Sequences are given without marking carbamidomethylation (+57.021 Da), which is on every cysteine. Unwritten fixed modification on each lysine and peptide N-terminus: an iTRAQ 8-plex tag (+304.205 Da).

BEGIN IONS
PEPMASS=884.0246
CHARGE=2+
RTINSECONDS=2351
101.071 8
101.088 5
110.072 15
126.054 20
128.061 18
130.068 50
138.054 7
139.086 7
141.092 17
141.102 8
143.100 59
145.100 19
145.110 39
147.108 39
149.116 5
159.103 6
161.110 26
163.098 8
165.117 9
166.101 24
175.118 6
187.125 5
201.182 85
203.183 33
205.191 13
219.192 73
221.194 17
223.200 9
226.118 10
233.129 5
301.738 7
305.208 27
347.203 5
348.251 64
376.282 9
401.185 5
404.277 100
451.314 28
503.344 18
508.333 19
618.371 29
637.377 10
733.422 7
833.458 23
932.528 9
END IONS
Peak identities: y1 +K = 451.314, y2 +G = 508.333, y3 +E = 637.377, b1 +V = 404.277, b2 +V = 503.344, b3 +D = 618.371, b5 +NT = 833.458, b6 +V = 932.528, a1 = 376.282, intact tag = 305.208
Sequences that fit:
  VVDNTVVVEGK (99%)
Modified residues: only the fixed ones | Theoretical neutral mass: 1766.0399 Da | Mass error: -3.0 ppm | Matched intensity: 27% | Bond coverage: 8 of 10 | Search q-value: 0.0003 | From protein: Heat shock protein 27 (Hsp27, P02518) | Residues: 108-118 | Species: Drosophila melanogaster | Precursor neutral mass: 1766.035 Da | Order taken from the database: N4-T5

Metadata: Source organism: Drosophila melanogaster. Conditions of this sample: material: male reproductive system (testis, accessory gland, ejaculatory duct, ejaculatory bulb); extract: TiO2 phosphopeptide enrichment; mixed conditions: Wolbachia wMel-infected and uninfected males, 3 replicates each. The protease here was trypsin. Instrument = Q Exactive HF; fragmentation = HCD.